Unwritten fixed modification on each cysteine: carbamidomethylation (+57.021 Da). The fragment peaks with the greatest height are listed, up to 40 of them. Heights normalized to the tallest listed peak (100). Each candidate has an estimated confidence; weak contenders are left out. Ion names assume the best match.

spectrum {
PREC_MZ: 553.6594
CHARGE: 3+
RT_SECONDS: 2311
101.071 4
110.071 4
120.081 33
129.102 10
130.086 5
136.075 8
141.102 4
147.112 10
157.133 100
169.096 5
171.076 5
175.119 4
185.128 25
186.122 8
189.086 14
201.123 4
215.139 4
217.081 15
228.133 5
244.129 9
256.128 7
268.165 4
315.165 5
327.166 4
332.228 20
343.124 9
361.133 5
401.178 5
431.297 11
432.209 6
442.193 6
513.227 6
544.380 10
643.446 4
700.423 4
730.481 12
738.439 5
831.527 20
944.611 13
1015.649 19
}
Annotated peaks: 332.23 y3 +KKG, 431.30 y4 +V, 544.38 y5 +L, 643.45 y6 +V, 730.48 y7 +S, 831.53 y8 +T, 944.61 y9 +L, 1015.65 y10 +A, 185.13 b2 +AI, 186.12 y2-H2O, 157.13 a2, 171.08 internal TS-H2O, 189.09 internal TS, 201.12 internal IS, 215.14 internal LT, 217.08 internal SE, 228.13 internal GVA, 244.13 internal SGV, 315.17 internal SGVA, 361.13 internal SESG
Putative peptide: AISESGVALTSVLVKKG
Confidence: 0.99
Next best: none in contention
Formula: C73H131N19O24
Monoisotopic mass: 1657.9614 Da
Explained intensity: 68%
Bond coverage: 9 of 16
Neutral mass: 1657.956 Da
Order taken from the database: A1-I2, S3-V7, K15-G17

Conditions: Biological source: Homo sapiens. The fragments were produced by HCD.